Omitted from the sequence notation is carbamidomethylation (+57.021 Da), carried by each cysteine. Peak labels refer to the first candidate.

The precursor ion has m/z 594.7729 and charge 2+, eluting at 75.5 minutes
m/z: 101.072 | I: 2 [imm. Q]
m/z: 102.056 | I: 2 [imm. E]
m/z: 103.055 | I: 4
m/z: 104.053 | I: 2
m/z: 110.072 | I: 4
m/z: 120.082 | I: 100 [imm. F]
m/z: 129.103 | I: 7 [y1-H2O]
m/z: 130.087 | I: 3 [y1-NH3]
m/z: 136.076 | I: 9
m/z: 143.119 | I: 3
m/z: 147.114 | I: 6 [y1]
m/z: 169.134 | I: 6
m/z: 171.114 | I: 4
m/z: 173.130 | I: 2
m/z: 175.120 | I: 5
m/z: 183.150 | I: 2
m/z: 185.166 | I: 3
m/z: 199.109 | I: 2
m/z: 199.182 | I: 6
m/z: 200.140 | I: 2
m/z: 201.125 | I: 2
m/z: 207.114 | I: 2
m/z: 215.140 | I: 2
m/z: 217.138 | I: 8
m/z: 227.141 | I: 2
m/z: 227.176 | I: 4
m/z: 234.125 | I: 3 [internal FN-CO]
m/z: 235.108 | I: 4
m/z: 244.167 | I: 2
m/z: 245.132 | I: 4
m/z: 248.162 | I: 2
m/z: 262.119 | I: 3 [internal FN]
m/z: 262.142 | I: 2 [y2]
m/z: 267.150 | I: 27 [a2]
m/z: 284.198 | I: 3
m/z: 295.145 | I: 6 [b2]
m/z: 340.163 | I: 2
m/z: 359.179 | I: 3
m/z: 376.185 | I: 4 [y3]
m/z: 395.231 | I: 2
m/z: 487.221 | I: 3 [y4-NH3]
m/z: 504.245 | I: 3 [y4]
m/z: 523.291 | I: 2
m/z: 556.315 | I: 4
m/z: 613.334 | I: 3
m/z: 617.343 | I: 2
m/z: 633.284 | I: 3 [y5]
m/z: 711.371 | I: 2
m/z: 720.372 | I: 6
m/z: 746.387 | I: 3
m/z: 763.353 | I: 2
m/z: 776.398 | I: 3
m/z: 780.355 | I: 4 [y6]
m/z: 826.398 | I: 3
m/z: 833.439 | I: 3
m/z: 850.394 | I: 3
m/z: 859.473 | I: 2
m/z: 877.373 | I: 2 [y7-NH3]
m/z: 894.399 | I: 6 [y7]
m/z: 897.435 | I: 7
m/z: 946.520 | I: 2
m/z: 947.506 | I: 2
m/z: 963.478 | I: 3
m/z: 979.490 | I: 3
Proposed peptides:
1) FFNFEQNDK - very strong
PTMs: none
Formula: C55H73N13O17
Theoretical neutral mass: 1187.5247 Da
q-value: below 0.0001
Protein match: DnaJ homolog 1, mitochondrial (MDJ1, A0A1D8PNQ8)
Residues: 474-482
Organism: Candida albicans
Precursor neutral mass: 1187.531 Da

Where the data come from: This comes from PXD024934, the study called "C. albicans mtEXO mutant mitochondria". Origin (species): Candida albicans. Sample details: material: isolated mitochondria; extract: FASP trypsin digest. Cleavage enzyme: trypsin. The peptide ions were fragmented by HCD; the mass spectrometer was LTQ Orbitrap Elite.